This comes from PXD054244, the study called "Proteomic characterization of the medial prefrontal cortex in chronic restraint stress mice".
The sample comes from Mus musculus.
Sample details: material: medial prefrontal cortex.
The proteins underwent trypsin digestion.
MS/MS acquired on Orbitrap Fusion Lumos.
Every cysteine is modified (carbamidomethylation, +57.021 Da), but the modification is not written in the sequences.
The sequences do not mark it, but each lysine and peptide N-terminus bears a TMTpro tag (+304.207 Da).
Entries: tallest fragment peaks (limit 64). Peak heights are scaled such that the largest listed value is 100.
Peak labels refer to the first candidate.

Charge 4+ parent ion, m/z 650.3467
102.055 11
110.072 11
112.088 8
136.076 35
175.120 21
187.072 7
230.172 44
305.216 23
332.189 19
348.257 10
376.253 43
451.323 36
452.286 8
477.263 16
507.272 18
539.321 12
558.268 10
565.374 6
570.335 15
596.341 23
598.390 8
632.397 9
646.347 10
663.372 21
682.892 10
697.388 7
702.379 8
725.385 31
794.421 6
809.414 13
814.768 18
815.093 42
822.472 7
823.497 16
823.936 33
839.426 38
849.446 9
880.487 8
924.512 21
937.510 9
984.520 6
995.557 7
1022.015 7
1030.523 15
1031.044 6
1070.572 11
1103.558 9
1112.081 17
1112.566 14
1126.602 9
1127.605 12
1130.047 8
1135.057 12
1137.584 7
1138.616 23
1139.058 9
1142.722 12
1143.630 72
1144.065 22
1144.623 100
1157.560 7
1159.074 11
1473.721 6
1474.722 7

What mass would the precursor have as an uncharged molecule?
2597.358 Da, calculated as (m/z − 1.00728) × 4.

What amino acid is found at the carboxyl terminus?
It is arginine (R).

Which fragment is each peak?
175.120,y1
507.272,y4
663.372,y5
332.189,y5++
823.936,y11++
880.487,y12++
937.510,y13++
1030.523,y15++
1112.081,y16++
376.253,b1
539.321,b2
596.341,b3
725.385,b4
839.426,b5
646.347,y5-NH3
1022.015,y15-NH3++
1103.558,y16-NH3++
348.257,a1
697.388,a4
102.055,imm(E)
112.088,imm(R-NH3)
136.076,imm(Y)
305.216,cleaved tag

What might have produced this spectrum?
- AYGENIGYSEKDRFQGR - 99%